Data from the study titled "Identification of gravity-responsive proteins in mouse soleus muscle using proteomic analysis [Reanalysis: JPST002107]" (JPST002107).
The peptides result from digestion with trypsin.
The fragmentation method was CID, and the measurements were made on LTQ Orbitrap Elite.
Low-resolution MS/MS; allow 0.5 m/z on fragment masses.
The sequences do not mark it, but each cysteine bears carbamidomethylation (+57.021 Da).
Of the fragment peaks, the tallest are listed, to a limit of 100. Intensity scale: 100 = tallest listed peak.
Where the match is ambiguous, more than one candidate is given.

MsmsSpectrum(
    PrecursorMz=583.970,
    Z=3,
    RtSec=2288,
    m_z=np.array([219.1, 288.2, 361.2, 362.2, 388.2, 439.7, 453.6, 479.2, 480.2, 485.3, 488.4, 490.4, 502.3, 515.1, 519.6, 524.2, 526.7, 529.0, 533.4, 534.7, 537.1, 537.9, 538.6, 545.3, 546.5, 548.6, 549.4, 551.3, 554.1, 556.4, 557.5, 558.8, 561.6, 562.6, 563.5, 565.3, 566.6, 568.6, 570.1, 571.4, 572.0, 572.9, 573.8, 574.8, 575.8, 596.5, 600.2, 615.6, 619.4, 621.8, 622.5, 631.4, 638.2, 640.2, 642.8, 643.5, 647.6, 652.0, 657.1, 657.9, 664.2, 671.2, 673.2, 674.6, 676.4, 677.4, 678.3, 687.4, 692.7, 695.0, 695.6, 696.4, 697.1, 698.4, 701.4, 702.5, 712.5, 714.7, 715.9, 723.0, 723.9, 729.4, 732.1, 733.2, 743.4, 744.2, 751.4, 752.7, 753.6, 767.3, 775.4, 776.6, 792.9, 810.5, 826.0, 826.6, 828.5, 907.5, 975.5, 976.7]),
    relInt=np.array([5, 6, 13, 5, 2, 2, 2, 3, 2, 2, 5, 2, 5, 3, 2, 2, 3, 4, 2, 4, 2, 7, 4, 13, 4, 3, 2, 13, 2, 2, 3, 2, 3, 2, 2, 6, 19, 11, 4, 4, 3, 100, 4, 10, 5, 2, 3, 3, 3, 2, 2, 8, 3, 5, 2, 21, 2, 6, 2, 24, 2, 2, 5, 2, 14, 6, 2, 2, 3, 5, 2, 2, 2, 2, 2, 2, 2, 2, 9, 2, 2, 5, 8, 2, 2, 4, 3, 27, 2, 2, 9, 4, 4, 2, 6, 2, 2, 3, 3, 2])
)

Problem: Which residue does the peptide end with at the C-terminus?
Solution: Arginine, symbol R.

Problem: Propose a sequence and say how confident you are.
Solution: VFDKEGNGKVMGAELR
Confidence: very high

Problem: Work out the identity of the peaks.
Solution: {"288.2": "y2", "545.3": "y5", "546.5": "y5 isotope", "551.3": "y15+++", "566.6": "y11++", "676.4": "y6 or b6", "695.0": "y13++", "732.1": "b14++", "752.7": "y14++", "775.4": "y7", "826.0": "y15++", "975.5": "b9", "976.7": "b9 isotope"}

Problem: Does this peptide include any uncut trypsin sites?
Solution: The missed-cleavage count is 2, with no cut after K4 and K9.

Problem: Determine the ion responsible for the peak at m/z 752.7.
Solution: Identity of m/z 752.7: y14++ - the last 14 residues (DKEGNGKVMGAELR), charge 2+.

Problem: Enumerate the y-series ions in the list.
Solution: y2, y5, y7, y11, y13, y14 and y15.